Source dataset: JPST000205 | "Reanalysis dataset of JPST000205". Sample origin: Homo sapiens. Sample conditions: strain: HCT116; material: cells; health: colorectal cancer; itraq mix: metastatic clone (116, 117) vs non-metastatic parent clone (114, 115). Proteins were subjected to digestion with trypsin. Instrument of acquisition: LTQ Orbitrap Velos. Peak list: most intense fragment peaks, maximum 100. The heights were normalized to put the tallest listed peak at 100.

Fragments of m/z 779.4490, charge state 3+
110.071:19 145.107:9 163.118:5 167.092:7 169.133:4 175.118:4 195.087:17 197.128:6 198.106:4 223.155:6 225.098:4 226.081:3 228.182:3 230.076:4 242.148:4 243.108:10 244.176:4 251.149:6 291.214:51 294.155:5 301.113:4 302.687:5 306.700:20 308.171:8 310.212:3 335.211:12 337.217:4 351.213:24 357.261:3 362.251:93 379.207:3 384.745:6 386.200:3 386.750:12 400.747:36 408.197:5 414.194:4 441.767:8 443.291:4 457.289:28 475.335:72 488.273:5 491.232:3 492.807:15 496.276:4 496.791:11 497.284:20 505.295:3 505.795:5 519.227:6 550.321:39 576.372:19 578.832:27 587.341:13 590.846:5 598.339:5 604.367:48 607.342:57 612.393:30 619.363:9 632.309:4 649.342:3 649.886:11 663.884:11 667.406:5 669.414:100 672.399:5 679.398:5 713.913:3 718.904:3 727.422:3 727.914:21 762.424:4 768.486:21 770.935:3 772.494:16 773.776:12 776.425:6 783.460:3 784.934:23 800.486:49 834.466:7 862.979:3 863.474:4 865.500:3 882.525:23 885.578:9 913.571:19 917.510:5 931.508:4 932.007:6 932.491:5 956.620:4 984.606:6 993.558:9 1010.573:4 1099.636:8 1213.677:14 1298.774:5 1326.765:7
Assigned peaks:
- H immonium, 110.071
- whole tag, 145.107
- internal-GH-CO, 167.092
- internal-VP-CO, 169.133
- internal-GH, 195.087
- internal-VP, 197.128
- internal-HI-CO, 223.155
- internal-DGG, 230.076
- internal-IQ, 242.148
- internal-QN, 243.108
- internal-HI, 251.149
- y1, 291.214
- internal-VGH, 294.155
- internal-ADGG, 301.113
- b4^2, 302.687
- y4^2, 306.700
- internal-GHI, 308.171
- internal-PVI, 310.212
- y5^2, 335.211
- b5^2, 351.213
- y2, 362.251
- internal-GHIA, 379.207
- y6^2, 384.745
- b6^2, 400.747
- internal-NVGH, 408.197
- y7^2, 441.767
- b7^2, 457.289
- y3, 475.335
- b3-NH3, 488.273
- b8^2, 492.807
- internal-PVIAD, 496.276
- y8-NH3^2, 497.284
- b3, 505.295
- y8^2, 505.795
- b9^2, 550.321
- a4, 576.372
- b10^2, 578.832
- b4-NH3, 587.341
- y10^2, 590.846
- b11-H2O^2, 598.339
- b4, 604.367
- b11^2, 607.342
- y4, 612.393
- y11^2, 619.363
- b12^2, 663.884
- y5, 669.414
- b13-H2O^2, 718.904
- b13^2, 727.914
- y6, 768.486
- a6, 772.494
- precursor-NH3^3, 773.776
- b14-NH3^2, 776.425
- b6-NH3, 783.460
- b14^2, 784.934
- b6, 800.486
- b15^2, 834.466
- b16^2, 862.979
- b16^2 13C, 863.474
- y7-NH3, 865.500
- y7, 882.525
- a7, 885.578
- b7, 913.571
- b17^2, 931.508
- b17^2 13C, 932.007
- a8, 956.620
- b8, 984.606
- y8-NH3, 993.558
- b9, 1099.636
- b11, 1213.677
- a12, 1298.774
- b12, 1326.765
First choice: [iTRAQ4plex]-RFGVPVIADGGIQNVGHIAK[iTRAQ4plex] 99%
Chemical formula: C100[13C]6H174N30[15N]2O27
Precursor mass error: -5.0 ppm
Order not fixed by the main ion series: R1-G3